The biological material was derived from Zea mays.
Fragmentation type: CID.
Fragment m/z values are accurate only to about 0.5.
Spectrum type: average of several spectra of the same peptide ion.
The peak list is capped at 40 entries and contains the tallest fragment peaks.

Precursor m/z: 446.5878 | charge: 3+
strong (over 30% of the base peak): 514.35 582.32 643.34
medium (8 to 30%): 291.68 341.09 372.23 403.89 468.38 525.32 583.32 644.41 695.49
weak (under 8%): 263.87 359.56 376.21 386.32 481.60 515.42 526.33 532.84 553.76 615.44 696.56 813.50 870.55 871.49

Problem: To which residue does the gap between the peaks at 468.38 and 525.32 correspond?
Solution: Gap: 56.94 | Match: glycine (G) | Residue mass: 57.02

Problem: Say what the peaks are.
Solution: 468.38 y4, 525.32 y5 +G, 291.68 y6^2 +G, 695.49 y7 +L, 372.23 b2 +[+229.1629]-AA, 514.35 b4 +AA, 643.34 b5 +E, 813.50 b7 +LG, 870.55 b8 +G, 532.84 b10^2 +HG, 403.89 y8-18^2, 615.44 a5, 582.32 y6 or b11^2, 515.42 b4 iso1, 526.33 y5 iso1, 644.41 b5 iso1, 696.56 y7 iso1, 871.49 b8 iso1

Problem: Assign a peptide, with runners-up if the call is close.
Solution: [+229.1629]-AAAAELGGHGVR (99%)